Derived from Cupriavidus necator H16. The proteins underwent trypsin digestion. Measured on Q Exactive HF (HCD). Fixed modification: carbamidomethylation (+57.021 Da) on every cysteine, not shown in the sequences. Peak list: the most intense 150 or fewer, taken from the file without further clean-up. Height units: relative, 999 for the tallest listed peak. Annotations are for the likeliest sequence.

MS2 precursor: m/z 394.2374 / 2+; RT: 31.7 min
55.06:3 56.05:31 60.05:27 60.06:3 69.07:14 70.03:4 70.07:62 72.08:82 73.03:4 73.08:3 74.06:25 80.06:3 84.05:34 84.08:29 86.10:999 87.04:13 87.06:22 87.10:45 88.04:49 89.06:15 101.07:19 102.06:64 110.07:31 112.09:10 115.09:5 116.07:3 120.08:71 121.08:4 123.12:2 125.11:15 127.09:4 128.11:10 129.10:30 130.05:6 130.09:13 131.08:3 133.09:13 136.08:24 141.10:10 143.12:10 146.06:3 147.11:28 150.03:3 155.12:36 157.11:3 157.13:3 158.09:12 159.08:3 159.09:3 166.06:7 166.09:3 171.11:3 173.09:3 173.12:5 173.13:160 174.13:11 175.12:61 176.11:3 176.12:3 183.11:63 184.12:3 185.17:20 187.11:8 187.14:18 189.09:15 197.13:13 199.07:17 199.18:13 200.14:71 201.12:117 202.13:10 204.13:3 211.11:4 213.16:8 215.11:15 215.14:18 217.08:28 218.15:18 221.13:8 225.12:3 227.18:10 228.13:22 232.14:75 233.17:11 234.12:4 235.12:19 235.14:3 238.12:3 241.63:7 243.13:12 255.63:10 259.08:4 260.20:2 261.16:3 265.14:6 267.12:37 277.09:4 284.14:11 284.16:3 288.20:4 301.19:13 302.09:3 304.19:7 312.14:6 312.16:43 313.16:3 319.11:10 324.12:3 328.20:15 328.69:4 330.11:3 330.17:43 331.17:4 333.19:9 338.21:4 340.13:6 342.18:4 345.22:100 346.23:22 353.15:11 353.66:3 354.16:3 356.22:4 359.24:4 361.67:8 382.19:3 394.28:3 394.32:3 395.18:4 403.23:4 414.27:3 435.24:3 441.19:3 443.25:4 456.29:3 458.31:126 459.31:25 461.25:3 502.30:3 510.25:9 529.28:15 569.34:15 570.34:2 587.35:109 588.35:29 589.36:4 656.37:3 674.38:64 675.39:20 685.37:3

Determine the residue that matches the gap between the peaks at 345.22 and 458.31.
The residue matching the gap of 113.09 is leucine or isoleucine (L/I), residue mass 113.08.

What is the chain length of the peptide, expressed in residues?
It contains 7 residues.

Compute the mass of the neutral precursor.
786.460 Da, where the mass equals 2 times (m/z − 1.00728).

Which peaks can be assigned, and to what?
immonium L/I = 86.10, a2+ = 173.13, y4+ = 458.31, b2+ = 201.12, y5+ = 587.35, y3+ = 345.22, y2+ = 232.14, immonium E = 102.06, y6+ = 674.38, b2-H2O+ = 183.11, y1+ = 175.12, immonium L/I isotope = 87.10, b3-H2O+ = 312.16, b3+ = 330.17, immonium E-H2O = 84.05, y5+ isotope = 588.35, internal SE = 217.08, immonium S = 60.05, y4+ isotope = 459.31, y3+ isotope = 346.23, y6+ isotope = 675.39, internal EL-CO = 215.14, internal SE-H2O = 199.07, internal SE-CO = 189.09, y5-H2O+ = 569.34, y2-NH3+ = 215.11, y3-NH3+ = 328.20, internal LL-CO = 199.18, y1-NH3+ = 158.09, internal EL = 243.13, a2+ isotope = 174.13, immonium R-NH3 = 112.09, internal LG-CO = 143.12, internal LL = 227.18, b2+ isotope = 202.13, b4+ = 443.25, y5+ 2nd isotope = 589.36, b3+ isotope = 331.17, internal ELL-H2O = 338.21, internal ELL = 356.22, y6-H2O++ = 328.69, b3-H2O+ isotope = 313.16, internal EL-H2O = 225.12, y6-H2O+ = 656.37, y1-H2O+ = 157.11, b2-H2O+ isotope = 184.12, y1+ isotope = 176.12, internal LG = 171.11, y5-H2O+ isotope = 570.34

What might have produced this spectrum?
* LSELLGR (high)